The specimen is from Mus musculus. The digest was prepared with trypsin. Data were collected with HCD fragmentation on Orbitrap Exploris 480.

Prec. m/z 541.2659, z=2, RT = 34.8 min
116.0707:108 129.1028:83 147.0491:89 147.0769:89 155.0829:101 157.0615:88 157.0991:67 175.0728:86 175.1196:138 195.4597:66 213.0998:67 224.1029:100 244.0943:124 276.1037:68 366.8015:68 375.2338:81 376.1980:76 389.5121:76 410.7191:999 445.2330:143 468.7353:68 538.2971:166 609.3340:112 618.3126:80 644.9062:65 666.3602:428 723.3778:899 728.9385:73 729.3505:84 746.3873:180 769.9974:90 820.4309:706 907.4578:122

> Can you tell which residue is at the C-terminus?
R = arginine.

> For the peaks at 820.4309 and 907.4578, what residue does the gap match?
The interval measures 87.0269 and matches serine (S), residue mass 87.0320.

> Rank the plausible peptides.
1. SSSPGGAYVTR, probability 99%

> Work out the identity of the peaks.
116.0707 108 ?
129.1028 83 ?
147.0491 89 ?
147.0769 89 a2+
155.0829 101 internal PG
157.0615 88 b2-H2O+
157.0991 67 ?
175.0728 86 b2+
175.1196 138 y1+
195.4597 66 ?
213.0998 67 ?
224.1029 100 ?
244.0943 124 b3-H2O+
276.1037 68 ?
366.8015 68 ?
375.2338 81 y3+
376.1980 76 ?
389.5121 76 ?
410.7191 999 y8++
445.2330 143 y9-H2O++
468.7353 68 ?
538.2971 166 y4+
609.3340 112 y5+
618.3126 80 ?
644.9062 65 ?
666.3602 428 y6+
723.3778 899 y7+
728.9385 73 ?
729.3505 84 ?
746.3873 180 ?
769.9974 90 ?
820.4309 706 y8+
907.4578 122 y9+

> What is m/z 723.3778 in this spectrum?
The ion at m/z 723.3778 is y7+, corresponding to the last 7 residues (GGAYVTR), charge 1+.

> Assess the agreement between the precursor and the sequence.
Expected m/z 541.2673; deviation -2.5 ppm.

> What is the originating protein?
Vimentin (Vim, P20152), residues 54 to 64.